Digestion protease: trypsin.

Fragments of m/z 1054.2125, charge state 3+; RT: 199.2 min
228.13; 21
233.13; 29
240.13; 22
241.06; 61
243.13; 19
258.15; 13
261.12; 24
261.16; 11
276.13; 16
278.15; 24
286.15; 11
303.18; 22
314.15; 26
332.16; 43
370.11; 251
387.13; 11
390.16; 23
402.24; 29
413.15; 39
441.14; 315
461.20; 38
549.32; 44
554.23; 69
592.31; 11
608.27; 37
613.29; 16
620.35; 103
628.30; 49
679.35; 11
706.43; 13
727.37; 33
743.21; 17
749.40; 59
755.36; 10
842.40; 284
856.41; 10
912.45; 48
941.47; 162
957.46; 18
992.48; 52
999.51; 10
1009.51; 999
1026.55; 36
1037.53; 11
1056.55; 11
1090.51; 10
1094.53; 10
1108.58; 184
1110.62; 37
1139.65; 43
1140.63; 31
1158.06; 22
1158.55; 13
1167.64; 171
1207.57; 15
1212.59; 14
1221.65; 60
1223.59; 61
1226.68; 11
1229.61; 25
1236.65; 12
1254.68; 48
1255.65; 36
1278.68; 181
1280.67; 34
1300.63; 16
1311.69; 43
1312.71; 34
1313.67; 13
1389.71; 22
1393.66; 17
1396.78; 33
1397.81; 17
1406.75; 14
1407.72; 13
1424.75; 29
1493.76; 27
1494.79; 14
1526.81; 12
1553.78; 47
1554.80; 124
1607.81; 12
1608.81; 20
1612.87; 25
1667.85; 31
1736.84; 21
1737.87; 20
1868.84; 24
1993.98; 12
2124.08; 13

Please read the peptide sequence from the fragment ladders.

The 3+ precursor at m/z 1054.2125 corresponds to a neutral mass of 3159.616 Da.

y fragments, read from the C-terminus, starting with one water and one proton (19.018):
y2 303.18: +284.16 = possibly Q + R (order not shown)
y3 402.24: +99.06 = V
y4 549.32: +147.08 = F
y5 620.35: +71.03 = A
y6 749.40: +129.05 = E
y7 912.45: +163.05 = Y
y8 1009.51: +97.06 = P
y9 1108.58: +99.07 = V
y10 1221.65: +113.07 = L/I
y11 1278.68: +57.03 = G
y12 1406.75: +128.07 = Q
y13 1493.76: +87.01 = S
y14 1607.81: +114.05 = N
y15 1736.84: +129.03 = E
y ion 1993.98: +257.14 = possibly E + K, or R + T (order not shown)
From: last y ion; to: whole peptide (MH+); difference: 1166.64 = a stretch that the mass alone does not identify

We read the b series from the N-terminus, starting from a proton (1.007):
b ion 628.30: +627.29 = a stretch that the mass alone does not identify
b ion 727.37: +99.07 = V
b ion 842.40: +115.03 = D
b ion 941.47: +99.07 = V
b ion 1167.64: +226.17 = tentatively L/I + L/I
b ion 1254.68: +87.04 = S
b ion 1311.69: +57.01 = G
b ion 1667.85: +356.16 = a stretch that the mass alone does not identify

From b 1311.69, y 1736.84 and the neutral mass: 113.10 = L/I

Together the steps give [627.29 Da]VDV[226.17 Da]SGLENSQGLVPYEAFV[284.16 Da], with each open stretch written as its mass. Mass does not tell L from I, so L stands for either.

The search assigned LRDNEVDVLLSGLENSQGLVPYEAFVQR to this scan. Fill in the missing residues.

LRDNE accounts for the 627.29 gap (calc. 627.298).
LL accounts for the 226.17 gap (calc. 226.168).
QR accounts for the 284.16 gap (calc. 284.160).
Calculated mass 3159.620 Da; observed 3159.616 Da.

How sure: 0.99
Ions assigned: 228.13 -> int(VQ), 233.13 -> int(PY-28), 240.13 -> int(LSG-18), 243.13 -> int(LE), 258.15 -> int(LSG), 261.12 -> int(PY), 286.15 -> y2-17, 303.18 -> y2, 390.16 -> int(PYE), 402.24 -> y3, 461.20 -> int(PYEA), 549.32 -> y4, 608.27 -> int(PYEAF), 620.35 -> y5, 628.30 -> b5, 727.37 -> b6, 749.40 -> y6, 842.40 -> b7, 912.45 -> y7, 941.47 -> b8, 992.48 -> y8-17, 1009.51 -> y8, 1037.53 -> b9-17, 1108.58 -> y9, 1167.64 -> b10, 1221.65 -> y10, 1226.68 -> a11, 1236.65 -> b11-18, 1254.68 -> b11, 1278.68 -> y11, 1311.69 -> b12, 1389.71 -> y12-17, 1396.78 -> a13, 1406.75 -> y12, 1407.72 -> b13-17, 1424.75 -> b13, 1493.76 -> y13, 1607.81 -> y14, 1608.81 -> y14 isotope, 1667.85 -> b15, 1736.84 -> y15, 1737.87 -> b16-17, 1993.98 -> y18